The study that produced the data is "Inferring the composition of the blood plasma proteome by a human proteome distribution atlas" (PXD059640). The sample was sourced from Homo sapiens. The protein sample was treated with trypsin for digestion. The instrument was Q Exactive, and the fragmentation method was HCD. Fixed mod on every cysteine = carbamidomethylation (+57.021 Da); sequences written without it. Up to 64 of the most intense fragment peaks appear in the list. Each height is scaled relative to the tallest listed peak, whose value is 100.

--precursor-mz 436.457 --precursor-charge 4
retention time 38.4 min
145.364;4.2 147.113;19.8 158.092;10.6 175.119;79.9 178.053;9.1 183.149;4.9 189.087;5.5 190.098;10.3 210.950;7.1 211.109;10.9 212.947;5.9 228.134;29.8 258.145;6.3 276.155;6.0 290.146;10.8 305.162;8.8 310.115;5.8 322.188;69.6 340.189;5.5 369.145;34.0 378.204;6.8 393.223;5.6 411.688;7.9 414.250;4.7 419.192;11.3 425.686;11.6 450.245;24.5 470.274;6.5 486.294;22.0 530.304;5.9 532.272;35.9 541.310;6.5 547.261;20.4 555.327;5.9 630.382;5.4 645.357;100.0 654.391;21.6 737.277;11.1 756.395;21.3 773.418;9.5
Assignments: 175.12 is y1, 322.19 is y2, 393.22 is y3, 450.25 is y4, 532.27 is y10^2+, 189.09 is b2, 737.28 is b7, 369.15 is b7^2+, 425.69 is b8^2+, 158.09 is y1-NH3, 305.16 is y2-NH3, 547.26 is y5-NH3
Candidates:
#1 TSHGHCGLLSENGAFR 99%
Theoretical neutral mass: 1741.7955 Da
Backbone bonds with an ion: 8 of 15
Source protein: Delta-aminolevulinic acid dehydratase (ALAD, P13716)
Organism: Homo sapiens
Precursor neutral mass: 1741.799 Da
Cleavage: one end was not made by the enzyme
Residues the ladder does not order: T1-S2, H3-C6, L9-N12